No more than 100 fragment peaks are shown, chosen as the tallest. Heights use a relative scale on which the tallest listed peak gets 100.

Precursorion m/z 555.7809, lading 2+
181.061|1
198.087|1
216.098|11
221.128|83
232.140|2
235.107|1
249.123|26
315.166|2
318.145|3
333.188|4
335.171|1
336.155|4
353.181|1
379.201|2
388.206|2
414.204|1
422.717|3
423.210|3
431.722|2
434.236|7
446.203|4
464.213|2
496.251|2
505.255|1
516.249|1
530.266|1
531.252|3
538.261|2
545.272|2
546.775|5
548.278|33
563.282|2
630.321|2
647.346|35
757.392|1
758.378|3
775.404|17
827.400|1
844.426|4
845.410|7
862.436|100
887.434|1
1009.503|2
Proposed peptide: TFSQVNTTGR
How sure: very high, 99%
Close rivals: none close
Modified residues: none
Calculated monoisotopic mass: 1109.5465 Da
Matched intensity: 97%
Bond coverage: 8 of 9
Neutral mass: 1109.547 Da
Fragment matches:
232.140 y2
333.188 y3
434.236 y4
548.278 y5
647.346 y6
775.404 y7
388.206 y7++
862.436 y8
431.722 y8++
1009.503 y9
505.255 y9++
249.123 b2
336.155 b3
464.213 b4
563.282 b5
530.266 y5-H2O
531.252 y5-NH3
630.321 y6-NH3
757.392 y7-H2O
758.378 y7-NH3
379.201 y7-H2O++
844.426 y8-H2O
845.410 y8-NH3
422.717 y8-H2O++
423.210 y8-NH3++
496.251 y9-H2O++
318.145 b3-H2O
446.203 b4-H2O
545.272 b5-H2O
221.128 a2
546.775 precursor-H2O++
198.087 internal SQ-H2O
216.098 internal SQ
235.107 internal FS
315.166 internal SQV

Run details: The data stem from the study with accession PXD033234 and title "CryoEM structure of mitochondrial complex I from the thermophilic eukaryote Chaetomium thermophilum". Source organism: Thermochaetoides thermophila. Mitochondrial complex I was purified from the thermophilic fungus Chaetomium thermophilum for a cryo-EM structure study. A single proteomic run checks the protein composition of the purified complex. Digestion enzyme: trypsin. Note that the data were acquired on Orbitrap Fusion Lumos with HCD fragmentation.